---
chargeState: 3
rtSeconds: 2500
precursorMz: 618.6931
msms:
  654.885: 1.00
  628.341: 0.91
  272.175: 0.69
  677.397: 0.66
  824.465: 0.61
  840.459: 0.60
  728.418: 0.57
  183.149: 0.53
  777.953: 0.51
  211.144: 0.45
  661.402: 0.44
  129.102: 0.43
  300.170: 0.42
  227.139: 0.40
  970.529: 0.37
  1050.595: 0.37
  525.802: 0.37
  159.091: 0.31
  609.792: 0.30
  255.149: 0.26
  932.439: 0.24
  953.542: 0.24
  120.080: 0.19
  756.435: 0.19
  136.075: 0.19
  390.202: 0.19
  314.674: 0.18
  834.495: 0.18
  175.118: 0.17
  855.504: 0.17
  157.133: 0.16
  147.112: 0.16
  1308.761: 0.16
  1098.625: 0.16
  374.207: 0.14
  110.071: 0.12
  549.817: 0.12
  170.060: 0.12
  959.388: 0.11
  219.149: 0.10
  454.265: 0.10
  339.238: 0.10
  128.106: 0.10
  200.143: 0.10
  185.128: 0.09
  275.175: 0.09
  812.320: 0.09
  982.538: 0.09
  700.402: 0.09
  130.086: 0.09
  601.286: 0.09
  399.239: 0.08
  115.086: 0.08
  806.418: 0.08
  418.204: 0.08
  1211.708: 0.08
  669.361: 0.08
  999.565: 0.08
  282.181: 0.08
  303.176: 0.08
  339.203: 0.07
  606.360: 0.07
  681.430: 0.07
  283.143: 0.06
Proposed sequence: WLVFPLKDVKPINER
Confidence: confident, 99%
Other candidates: none close
Modified residues: none
Theoretical neutral mass: 1853.0563 Da
Explained intensity: 51%
Source protein: DNA mismatch repair protein MutS (mutS, A0AAD1BGT8)
Protein positions: 357-371
Species: Prevotella intermedia
Assignments:
m/z 175.12: y1 +R
m/z 418.20: y3 +NE
m/z 628.34: y5 +PI
m/z 314.67: y5^2+
m/z 855.50: y7 +VK
m/z 970.53: y8 +D
m/z 1211.71: y10 +LK
m/z 606.36: y10^2+
m/z 1308.76: y11 +P
m/z 654.89: y11^2+
m/z 728.42: y12^2+ +F
m/z 777.95: y13^2+ +V
m/z 834.50: y14^2+ +L
m/z 300.17: b2 +WL
m/z 399.24: b3 +V
m/z 999.57: b8
m/z 1098.63: b9 +V
m/z 549.82: b9^2+
m/z 982.54: b8-NH3
m/z 272.18: a2
m/z 183.15: int PL-CO
m/z 211.14: int PL
m/z 339.24: int PLK
m/z 454.27: int PLKD
m/z 681.43: int PLKDVK
m/z 120.08: Imm-F
m/z 159.09: Imm-W

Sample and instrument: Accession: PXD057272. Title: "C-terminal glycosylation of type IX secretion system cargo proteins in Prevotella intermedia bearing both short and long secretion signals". The sample comes from Prevotella intermedia ATCC 25611 = DSM 20706. Sample details: strain: ATCC 25611; medium: brain-heart infusion and tryptic soy broth with hemin, vitamin K and cysteine; time: 24 h growth. The digest was prepared with trypsin. These spectra were measured on Orbitrap Fusion Lumos.